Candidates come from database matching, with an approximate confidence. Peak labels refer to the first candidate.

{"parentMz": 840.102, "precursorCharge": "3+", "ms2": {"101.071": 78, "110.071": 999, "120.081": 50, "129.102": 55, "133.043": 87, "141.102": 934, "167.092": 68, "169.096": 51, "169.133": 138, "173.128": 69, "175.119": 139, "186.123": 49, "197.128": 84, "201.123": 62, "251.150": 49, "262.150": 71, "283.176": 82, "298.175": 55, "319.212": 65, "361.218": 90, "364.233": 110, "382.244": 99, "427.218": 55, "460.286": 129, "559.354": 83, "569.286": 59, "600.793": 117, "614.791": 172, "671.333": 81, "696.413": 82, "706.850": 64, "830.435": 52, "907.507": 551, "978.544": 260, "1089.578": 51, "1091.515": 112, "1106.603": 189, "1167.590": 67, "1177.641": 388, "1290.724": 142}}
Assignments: y(1) +R at 175.119, y(2) +S at 262.150, y(3) +V at 361.218, y(4) +V at 460.286, y(5) +V at 559.354, y(6) +H at 696.413, y(8) +PN at 907.507, y(9) +A at 978.544, y(10) +Q at 1106.603, y(11) +A at 1177.641, y(12) +L at 1290.724, b(1) +(cam)-K at 186.123, b(2) +P at 283.176, b(3) +V at 382.244, b(7) at 830.435, b(9) +TC(cam) at 1091.515, b(10)^2+ +H at 614.791, b(11)^2+ +L at 671.333, b(12)^2+ +A at 706.850, y(10)-NH3 at 1089.578, b(3)-H2O at 364.233, AP-CO internal at 141.102, AP internal at 169.096, PV-CO internal at 169.133, VT-CO internal at 173.128, PV internal at 197.128, VT internal at 201.123, HL internal at 251.150, PVT internal at 298.175, PVTE internal at 427.218, imm(Q) at 101.071, imm(H) at 110.071, imm(F) at 120.081, imm(C(cam)) at 133.043
Top candidate: (cam)-KPVTEFATC(cam)HLAQAPNHVVVSR [highly likely, 85%]
Formula: C110H176N34O32S; Monoisotopic mass: 2517.2911 Da; Share of listed intensity explained: 93%; Cleavages seen: 16 of 21; Residues the ladder does not order: T4-A7, T8-C9, P15-N16

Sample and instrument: Material from Rattus norvegicus was analysed. Digest: trypsin.